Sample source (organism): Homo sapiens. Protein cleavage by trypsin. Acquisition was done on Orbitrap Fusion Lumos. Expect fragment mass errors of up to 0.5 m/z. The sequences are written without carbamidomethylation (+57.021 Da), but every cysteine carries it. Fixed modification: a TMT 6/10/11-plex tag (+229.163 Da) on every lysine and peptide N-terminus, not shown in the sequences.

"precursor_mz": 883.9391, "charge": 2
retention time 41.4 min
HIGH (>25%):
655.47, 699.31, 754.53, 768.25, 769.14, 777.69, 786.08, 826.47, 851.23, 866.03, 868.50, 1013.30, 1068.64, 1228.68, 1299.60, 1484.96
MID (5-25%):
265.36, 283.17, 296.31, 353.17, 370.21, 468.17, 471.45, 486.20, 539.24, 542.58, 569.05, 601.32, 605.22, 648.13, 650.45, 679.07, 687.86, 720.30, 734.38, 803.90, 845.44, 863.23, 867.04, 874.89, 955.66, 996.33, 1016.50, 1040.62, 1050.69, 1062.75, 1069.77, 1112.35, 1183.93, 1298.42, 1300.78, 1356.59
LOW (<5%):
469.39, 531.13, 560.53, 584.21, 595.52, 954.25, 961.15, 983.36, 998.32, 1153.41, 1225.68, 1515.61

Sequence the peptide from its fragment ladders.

With a charge of 2+, the precursor at m/z 883.9391 amounts to 1765.864 Da as a neutral molecule.

We read the y series from the C-terminus, starting from water plus a proton (19.018):
y2 283.17: +264.15 = perhaps T + Y (order unknown)
y4 468.17: +185.00 = perhaps A + N, or G + Q (order unknown)
y5 539.24: +71.07 = A
y6 699.31: +160.07 = C(+57.02)
y? 1013.30: +313.99 = perhaps Q + W (order unknown)
y? 1112.35: +99.05 = V
y? 1225.68: +113.33 = L/I
MH+ exceeds the last y ion by 541.19, corresponding to maybe R + R, after taking off the terminal +229.16

From a start of one proton (1.007), the b ions read from the N-terminal end:
b2 471.45: +470.44 = perhaps L/I + Q, after taking off the terminal +229.16 (order unknown)
b3 542.58: +71.13 = A
b4 655.47: +112.89 = L/I
b5 754.53: +99.06 = V
b6 868.50: +113.97 = N
b7 955.66: +87.16 = S
b8 1068.64: +112.98 = L/I
b9 1228.68: +160.04 = C(+57.02)
b10 1299.60: +70.92 = A
b11 1356.59: +56.99 = G
b12 1484.96: +128.37 = Q
From the last b ion to the whole peptide (MH+ - H2O): 263.90 = perhaps T + Y (order unknown)

The steps fix (470.44 Da)ALVNSLCAGQ(264.15 Da), where a mass stands for residues that they leave open. Read L as L or I.

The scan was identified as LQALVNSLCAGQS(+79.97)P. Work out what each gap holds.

Gap 470.44 -> (+229.16)-LQ (470.306)
Gap 264.15 -> S(+79.97)P (264.051)
The whole peptide comes to 1765.864 Da, against 1765.864 measured.

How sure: near certain
Fragment annotation: 1068.64 = b8, 754.53 = b5, 699.31 = y6, 1299.60 = b10, 1013.30 = y9, 1228.68 = b9, 1484.96 = b12, 868.50 = b6, 655.47 = b4, 468.17 = y4, 539.24 = y5, 955.66 = b7, 542.58 = b3, 874.89 = prec-H2O++, 1050.69 = b8-H2O, 1112.35 = y10, 1356.59 = b11, 601.32 = y6-H3PO4, 1040.62 = a8, 471.45 = b2, 283.17 = y2, 1069.77 = b8 iso1, 1300.78 = b10 iso1, 996.33 = y9-NH3, 370.21 = y4-H3PO4, 1225.68 = y11